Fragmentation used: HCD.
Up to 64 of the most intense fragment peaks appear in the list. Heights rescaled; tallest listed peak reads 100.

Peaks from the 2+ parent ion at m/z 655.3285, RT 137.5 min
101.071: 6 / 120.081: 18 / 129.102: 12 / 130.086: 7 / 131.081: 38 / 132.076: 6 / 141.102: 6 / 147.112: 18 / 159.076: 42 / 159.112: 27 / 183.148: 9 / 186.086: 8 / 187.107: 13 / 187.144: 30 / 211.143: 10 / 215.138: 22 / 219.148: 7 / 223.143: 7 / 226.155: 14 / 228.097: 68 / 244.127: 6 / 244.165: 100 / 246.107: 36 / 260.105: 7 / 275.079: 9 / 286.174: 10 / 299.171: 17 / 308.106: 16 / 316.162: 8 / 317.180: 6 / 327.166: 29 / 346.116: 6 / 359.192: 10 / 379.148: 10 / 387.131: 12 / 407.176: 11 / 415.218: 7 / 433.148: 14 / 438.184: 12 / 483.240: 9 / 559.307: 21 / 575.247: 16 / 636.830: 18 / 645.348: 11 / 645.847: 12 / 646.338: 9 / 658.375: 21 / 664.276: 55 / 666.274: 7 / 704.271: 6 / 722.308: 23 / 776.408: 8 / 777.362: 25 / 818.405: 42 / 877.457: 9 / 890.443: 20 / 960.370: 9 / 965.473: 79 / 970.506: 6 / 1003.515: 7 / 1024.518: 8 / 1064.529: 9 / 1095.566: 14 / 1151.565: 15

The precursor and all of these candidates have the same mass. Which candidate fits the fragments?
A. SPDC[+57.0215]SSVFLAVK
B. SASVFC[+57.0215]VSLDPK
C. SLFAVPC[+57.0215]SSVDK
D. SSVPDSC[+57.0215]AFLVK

B, peptide SASVFC[+57.0215]VSLDPK.

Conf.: 0.99
Ion assignments:
- y2, 244.165
- y8, 965.473
- b3-H2O, 228.097
- y7, 818.405
- b2, 159.076
- a2, 131.081
- b3, 246.107
- b4-H2O, 327.166
- int(SV-CO), 159.112
- y5, 559.307
- y6, 658.375
- imm. F, 120.081
- y1, 147.112
- int(FC[+57.0215]), 308.106
- y10, 1151.565
- y2-H2O, 226.155
- int(SV), 187.107
- y1-H2O, 129.102
- int(VFC[+57.0215]), 407.176
- y3, 359.192
- y8^2, 483.240
- int(VSLD), 415.218
- int(C[+57.0215]V), 260.105
- y1-NH3, 130.086